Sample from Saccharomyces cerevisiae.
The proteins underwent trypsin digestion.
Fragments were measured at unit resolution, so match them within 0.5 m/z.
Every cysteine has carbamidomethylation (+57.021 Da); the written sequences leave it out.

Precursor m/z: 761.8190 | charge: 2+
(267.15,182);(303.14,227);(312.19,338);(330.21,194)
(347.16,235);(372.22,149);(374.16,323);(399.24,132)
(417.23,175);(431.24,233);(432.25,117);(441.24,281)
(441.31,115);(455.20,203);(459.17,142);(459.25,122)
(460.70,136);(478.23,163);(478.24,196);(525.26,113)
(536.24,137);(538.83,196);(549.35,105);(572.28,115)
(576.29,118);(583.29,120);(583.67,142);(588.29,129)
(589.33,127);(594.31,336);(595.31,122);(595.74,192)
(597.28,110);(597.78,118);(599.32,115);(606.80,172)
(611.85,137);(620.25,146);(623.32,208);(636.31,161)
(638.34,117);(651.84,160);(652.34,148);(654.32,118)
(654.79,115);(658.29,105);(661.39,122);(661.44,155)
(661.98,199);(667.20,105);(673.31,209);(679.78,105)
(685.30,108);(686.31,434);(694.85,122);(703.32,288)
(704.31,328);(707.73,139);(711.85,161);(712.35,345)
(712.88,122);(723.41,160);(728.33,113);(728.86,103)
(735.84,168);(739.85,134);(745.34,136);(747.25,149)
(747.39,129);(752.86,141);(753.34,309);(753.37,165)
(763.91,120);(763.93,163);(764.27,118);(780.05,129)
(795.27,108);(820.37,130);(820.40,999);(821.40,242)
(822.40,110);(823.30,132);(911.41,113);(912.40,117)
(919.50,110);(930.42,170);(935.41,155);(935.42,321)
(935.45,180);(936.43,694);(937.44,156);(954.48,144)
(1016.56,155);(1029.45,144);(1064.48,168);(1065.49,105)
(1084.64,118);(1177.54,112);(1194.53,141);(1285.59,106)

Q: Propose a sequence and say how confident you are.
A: ESIEEDPEYFQH, probability 99%

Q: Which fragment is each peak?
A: 267.15 -> y2-NH3; 312.19 -> b3-H2O; 330.21 -> b3; 431.24 -> y3; 441.24 -> b4-H2O; 459.17 -> b4; 576.29 -> y4-H2O; 588.29 -> b5; 594.31 -> y4; 595.31 -> y4 isotope; 597.28 -> y9^2; 685.30 -> b6-H2O; 703.32 -> b6; 723.41 -> y5; 752.86 -> p-H2O^2; 820.40 -> y6; 821.40 -> y6 isotope; 911.41 -> b8-H2O; 935.42 -> y7; 1064.48 -> y8; 1065.49 -> y8 isotope

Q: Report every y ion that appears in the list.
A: y3, y4, y5, y6, y7, y8 and y9.

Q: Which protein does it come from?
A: Monothiol glutaredoxin-4 (GRX4, P32642), residues 230 to 241.

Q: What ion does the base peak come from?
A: m/z 820.40 is y6: the last 6 residues (PEYFQH), charge 1+.

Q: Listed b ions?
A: b3, b4, b5 and b6.